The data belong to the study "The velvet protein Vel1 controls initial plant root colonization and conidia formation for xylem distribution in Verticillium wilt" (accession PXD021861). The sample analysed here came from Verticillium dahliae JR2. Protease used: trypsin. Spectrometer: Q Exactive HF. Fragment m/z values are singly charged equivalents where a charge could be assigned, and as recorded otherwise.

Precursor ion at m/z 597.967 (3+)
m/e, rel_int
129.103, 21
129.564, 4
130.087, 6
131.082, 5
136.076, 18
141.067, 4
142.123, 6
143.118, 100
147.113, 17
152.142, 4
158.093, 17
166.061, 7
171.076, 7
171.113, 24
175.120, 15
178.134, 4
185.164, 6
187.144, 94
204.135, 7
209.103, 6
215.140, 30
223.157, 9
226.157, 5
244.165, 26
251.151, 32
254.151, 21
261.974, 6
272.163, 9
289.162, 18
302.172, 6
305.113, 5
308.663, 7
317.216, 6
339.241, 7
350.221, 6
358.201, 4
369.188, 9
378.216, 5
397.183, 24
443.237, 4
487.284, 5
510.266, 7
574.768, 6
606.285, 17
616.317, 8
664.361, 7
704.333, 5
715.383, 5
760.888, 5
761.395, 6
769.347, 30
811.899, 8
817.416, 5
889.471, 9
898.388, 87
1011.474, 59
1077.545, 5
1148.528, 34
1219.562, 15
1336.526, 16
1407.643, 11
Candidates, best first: {"GITISTAHIEYSTENR": "very strong, 99%"}
Chemical formula: C76H122N22O28
Calculated monoisotopic mass: 1790.8799 Da
Share of listed intensity explained: 74%
Cleavages seen: 11 of 15
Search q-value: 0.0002
Protein: Elongation factor Tu (BJF96_g1463, A0A2J8D5X0)
Position in protein: 100-115
Species: Verticillium dahliae
Neutral mass: 1790.879 Da
Residues the ladder does not order: G1-I2, S5-T6, S12-E14
Explained peaks: [(175.120, "y1"), (289.162, "y2"), (606.285, "y5"), (769.347, "y6"), (898.388, "y7"), (1011.474, "y8"), (1148.528, "y9"), (574.768, "y9 2+"), (1219.562, "y10"), (1407.643, "y12"), (704.333, "y12 2+"), (171.113, "b2"), (272.163, "b3"), (158.093, "y1-NH3"), (254.151, "b3-H2O"), (143.118, "a2"), (244.165, "a3"), (187.144, "int(IT-CO)"), (209.103, "int(AH)"), (215.140, "int(IT)"), (223.157, "int(HI-CO)"), (251.151, "int(HI)"), (302.172, "int(TIS)"), (397.183, "int(STAH)"), (136.076, "imm(Y)")]